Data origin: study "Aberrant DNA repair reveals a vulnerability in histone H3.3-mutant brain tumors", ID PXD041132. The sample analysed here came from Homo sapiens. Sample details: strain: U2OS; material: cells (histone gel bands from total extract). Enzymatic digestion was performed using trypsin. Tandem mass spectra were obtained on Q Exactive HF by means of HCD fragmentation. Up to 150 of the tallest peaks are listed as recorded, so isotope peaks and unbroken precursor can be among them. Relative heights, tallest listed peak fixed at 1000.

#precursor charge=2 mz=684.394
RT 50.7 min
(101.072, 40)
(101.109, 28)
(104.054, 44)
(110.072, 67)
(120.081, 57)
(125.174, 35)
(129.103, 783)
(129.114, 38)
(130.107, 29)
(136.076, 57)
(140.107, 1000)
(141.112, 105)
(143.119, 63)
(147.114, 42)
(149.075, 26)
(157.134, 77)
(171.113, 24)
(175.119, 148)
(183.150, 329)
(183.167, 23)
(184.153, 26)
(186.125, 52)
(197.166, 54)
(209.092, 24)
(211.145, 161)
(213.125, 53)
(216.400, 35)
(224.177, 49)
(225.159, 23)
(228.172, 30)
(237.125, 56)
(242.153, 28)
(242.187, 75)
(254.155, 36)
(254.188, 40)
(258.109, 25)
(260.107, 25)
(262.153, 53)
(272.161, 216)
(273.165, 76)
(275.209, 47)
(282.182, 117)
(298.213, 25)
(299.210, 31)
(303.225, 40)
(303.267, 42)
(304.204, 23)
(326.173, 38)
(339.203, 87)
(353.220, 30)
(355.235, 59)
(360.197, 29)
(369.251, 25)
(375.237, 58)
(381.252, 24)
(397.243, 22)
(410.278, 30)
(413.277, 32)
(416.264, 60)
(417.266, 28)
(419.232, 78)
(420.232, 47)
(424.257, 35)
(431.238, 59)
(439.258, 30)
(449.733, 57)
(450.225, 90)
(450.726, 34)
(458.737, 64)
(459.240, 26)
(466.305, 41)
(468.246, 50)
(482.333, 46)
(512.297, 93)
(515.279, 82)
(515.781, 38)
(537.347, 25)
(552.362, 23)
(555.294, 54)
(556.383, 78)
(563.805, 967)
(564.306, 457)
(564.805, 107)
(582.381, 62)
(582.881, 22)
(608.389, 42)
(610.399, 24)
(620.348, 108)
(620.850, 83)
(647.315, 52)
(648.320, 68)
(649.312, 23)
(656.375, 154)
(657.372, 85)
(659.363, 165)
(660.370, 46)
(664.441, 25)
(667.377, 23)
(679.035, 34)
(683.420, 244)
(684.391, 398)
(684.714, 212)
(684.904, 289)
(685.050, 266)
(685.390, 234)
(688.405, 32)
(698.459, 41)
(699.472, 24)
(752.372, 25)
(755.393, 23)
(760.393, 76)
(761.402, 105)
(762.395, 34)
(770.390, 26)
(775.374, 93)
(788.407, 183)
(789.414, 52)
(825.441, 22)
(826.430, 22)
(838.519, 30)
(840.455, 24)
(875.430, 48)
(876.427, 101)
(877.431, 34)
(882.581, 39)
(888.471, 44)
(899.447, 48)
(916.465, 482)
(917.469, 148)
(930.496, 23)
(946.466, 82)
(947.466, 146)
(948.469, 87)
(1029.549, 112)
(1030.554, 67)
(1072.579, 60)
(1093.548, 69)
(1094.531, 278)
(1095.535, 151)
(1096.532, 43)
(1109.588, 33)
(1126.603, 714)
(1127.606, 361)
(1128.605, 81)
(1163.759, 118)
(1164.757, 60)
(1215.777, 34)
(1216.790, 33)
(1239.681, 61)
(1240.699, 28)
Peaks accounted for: 101.07 immonium Q, 101.11 a1, 110.07 immonium H, 120.08 immonium F, 129.11 immonium R, 175.12 y1, 224.18 b2-18, 225.16 b2-17, 242.19 b2, 262.15 y2, 282.18 b5-17(2+), 339.20 PIQ internal, 375.24 y3, 449.73 y7-18(2+), 450.23 y7-17(2+), 450.73 y7-17(2+) isotope, 458.74 y7(2+), 459.24 y7(2+) isotope, 468.25 PIQE internal, 512.30 y4, 515.28 y8(2+), 515.78 y8(2+) isotope, 555.29 y9-17(2+), 563.81 y9(2+), 564.31 y9(2+) isotope, 564.81 y9(2+) 2nd isotope, 620.35 y10(2+), 620.85 y10(2+) isotope, 659.36 y5, 660.37 y5 isotope, 684.39 precursor(2+), 752.37 PIQEFH internal, 770.39 y6-18, 788.41 y6, 789.41 y6 isotope, 899.45 y7-17, 916.47 y7, 917.47 y7 isotope, 1029.55 y8, 1030.55 y8 isotope, 1126.60 y9, 1127.61 y9 isotope, 1128.61 y9 2nd isotope, 1239.68 y10
Call: KLPIQEFHLSR
Certainty: 99%
PTMs: none | Elemental formula: C63H102N18O16 | Calculated monoisotopic mass: 1366.7721 Da | Matched intensity: 42% | Bond coverage: 10 of 10 | Protein match: Flap endonuclease 1 (FEN1, P39748) | Order not fixed by the main ion series: none